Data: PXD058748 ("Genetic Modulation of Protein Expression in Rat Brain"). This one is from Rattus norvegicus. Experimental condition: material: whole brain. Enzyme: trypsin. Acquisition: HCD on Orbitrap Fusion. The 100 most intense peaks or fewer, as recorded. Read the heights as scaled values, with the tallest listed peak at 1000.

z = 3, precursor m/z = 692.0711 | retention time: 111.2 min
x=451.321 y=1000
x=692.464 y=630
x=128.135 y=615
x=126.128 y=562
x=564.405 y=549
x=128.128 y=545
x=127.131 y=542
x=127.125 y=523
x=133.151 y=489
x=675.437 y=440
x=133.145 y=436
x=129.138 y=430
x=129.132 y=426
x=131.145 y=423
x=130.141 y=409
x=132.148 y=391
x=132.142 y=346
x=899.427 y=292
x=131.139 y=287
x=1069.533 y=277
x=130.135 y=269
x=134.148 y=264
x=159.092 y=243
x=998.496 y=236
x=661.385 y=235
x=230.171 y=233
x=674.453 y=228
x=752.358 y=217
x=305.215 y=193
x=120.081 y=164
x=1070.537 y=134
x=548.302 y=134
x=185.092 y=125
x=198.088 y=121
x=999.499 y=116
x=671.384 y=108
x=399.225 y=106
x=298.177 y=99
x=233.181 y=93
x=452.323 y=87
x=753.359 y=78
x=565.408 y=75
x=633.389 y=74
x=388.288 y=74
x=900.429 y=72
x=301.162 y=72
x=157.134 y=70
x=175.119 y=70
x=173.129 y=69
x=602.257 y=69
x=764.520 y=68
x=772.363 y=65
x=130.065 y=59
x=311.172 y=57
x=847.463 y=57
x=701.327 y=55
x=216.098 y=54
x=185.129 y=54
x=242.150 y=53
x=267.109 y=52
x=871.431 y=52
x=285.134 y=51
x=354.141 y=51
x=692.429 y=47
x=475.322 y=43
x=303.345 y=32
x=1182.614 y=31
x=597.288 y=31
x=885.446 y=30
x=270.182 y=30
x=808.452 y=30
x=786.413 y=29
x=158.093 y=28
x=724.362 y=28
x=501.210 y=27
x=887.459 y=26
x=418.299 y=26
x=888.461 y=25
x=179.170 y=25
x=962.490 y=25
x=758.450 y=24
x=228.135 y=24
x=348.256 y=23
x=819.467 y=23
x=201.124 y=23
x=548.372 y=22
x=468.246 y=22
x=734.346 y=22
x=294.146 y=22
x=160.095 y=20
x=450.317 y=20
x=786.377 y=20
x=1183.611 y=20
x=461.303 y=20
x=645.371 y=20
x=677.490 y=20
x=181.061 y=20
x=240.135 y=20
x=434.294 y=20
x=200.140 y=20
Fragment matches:
- 451.321: y1
- 128.135: reporter ion
- 126.128: reporter ion
- 564.405: y2
- 128.128: reporter ion
- 127.131: reporter ion
- 127.125: reporter ion
- 133.151: reporter ion
- 133.145: reporter ion
- 129.138: reporter ion
- 129.132: reporter ion
- 131.145: reporter ion
- 130.141: reporter ion
- 132.148: reporter ion
- 132.142: reporter ion
- 899.427: b8
- 131.139: reporter ion
- 1069.533: b10
- 130.135: reporter ion
- 134.148: reporter ion
- 998.496: b9
- 752.358: b7
- 305.215: intact tag
- 120.081: immonium F
- 1070.537: b10 M+1
- 185.092: b2
- 198.088: internal QS-H2O
- 999.499: b9 M+1
- 399.225: b4
- 298.177: b3
- 452.323: y1 M+1
- 753.359: b7 M+1
- 565.408: y2 M+1
- 900.429: b8 M+1
- 157.134: internal AL-CO
- 173.129: internal SL-CO
- 764.520: y4
- 216.098: internal QS
- 185.129: internal AL
- 242.150: internal LQ
- 267.109: internal EH
- 871.431: a8
- 285.134: internal HF
- 354.141: internal SEH
- 1182.614: b11
- 597.288: b6-H2O
- 270.182: a3
- 724.362: a7
- 501.210: internal SEHF
- 201.124: internal SL
- 468.246: b5-H2O
- 734.346: b7-H2O
- 1183.611: b11 M+1
- 677.490: y3
- 434.294: y1-NH3
Interpretation: (ac)-AALTSEHFVALQSLLK(tmtpro)
Confidence in the match: 0.99
Modifications: acetylation on the N-terminus and a TMTpro tag on K16
Theoretical neutral mass: 2073.1795 Da
Error: +5.8 ppm
Bond coverage: 12 of 15
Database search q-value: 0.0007
Protein's organism: Rattus norvegicus